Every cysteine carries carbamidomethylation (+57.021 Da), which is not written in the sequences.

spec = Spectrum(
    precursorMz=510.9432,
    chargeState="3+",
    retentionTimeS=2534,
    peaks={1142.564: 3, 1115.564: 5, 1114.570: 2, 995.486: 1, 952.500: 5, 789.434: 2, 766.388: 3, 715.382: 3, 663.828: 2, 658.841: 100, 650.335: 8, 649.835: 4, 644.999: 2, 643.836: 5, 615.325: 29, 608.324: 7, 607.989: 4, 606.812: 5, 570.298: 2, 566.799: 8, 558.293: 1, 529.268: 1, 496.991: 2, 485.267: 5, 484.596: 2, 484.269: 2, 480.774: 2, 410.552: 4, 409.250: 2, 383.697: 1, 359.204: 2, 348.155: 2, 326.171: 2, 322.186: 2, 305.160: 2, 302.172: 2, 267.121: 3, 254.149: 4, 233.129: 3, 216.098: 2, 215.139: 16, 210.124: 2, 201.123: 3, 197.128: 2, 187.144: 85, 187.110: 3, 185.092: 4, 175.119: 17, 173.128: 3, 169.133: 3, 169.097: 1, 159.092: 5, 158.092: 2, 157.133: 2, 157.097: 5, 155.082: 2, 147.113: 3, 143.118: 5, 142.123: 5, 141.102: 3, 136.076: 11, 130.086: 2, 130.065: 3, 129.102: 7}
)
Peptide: TISPYYRQSLFR [almost certain, 99%]
Precursor mass error: +5.7 ppm
Matched intensity: 75%
Bond coverage: 7 of 11
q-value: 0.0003
Source protein: Alpha-crystallin A chain (CRYAA, P02489)
Observed mass: 1529.808 Da
Termini: one end was not made by the enzyme
Matched peaks:
136.076 Y immonium
157.097 int(SP-CO)
158.092 y1-NH3
173.128 int(IS-CO)
175.119 y1
185.092 int(SP)
187.144 a2
197.128 b2-H2O
201.123 int(IS)
215.139 b2
216.098 int(QS)
302.172 b3
305.160 y2-NH3
322.186 y2
348.155 int(SPY)
410.552 y9^3
485.267 y7^2
566.799 y8^2
606.812 y9-NH3^2
615.325 y9^2
649.835 y10-H2O^2
658.841 y10^2
715.382 y11^2
789.434 y6-NH3
952.500 y7-NH3
1114.570 y8-H2O
1115.564 y8-NH3

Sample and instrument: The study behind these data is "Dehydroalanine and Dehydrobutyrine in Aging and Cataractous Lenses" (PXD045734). Origin (species): Homo sapiens. Sample details: material: lens fiber cells; extract: urea-insoluble fraction; lens region: cortex. The proteins were cleaved with trypsin. Fragmentation by HCD; spectra measured on Q Exactive.